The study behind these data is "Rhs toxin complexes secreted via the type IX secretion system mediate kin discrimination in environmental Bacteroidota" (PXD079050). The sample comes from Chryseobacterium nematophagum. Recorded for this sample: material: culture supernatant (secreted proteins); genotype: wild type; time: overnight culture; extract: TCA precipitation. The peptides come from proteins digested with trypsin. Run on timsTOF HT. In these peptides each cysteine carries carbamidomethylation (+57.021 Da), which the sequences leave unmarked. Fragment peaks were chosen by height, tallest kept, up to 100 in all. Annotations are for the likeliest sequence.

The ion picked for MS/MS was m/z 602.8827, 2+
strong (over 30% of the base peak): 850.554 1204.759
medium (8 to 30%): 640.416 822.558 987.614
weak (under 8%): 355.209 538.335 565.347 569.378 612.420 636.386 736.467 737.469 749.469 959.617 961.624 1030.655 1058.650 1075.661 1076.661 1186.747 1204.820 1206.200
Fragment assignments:
* 355.209 = y3+
* 565.347 = y5+
* 636.386 = y6+
* 749.469 = y7+
* 961.624 = y9+
* 569.378 = b5+
* 640.416 = b6+
* 737.469 = b7+
* 850.554 = b8+
* 987.614 = b9+
* 1058.650 = b10+
* 612.420 = a6+
* 822.558 = a8+
* 959.617 = a9+
* 1030.655 = a10+
* 1204.759 = p+
Leading candidate: SRVILAPLHAK
Probability correct: 0.99
Lower-ranked matches: none
PTMs: none | Formula: C55H97N17O13 | Theoretical neutral mass: 1203.7452 Da | Precursor mass error: +4.7 ppm | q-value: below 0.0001 | Organism: Chryseobacterium nematophagum | Stretches of unproven order: S1-R2, V3-I4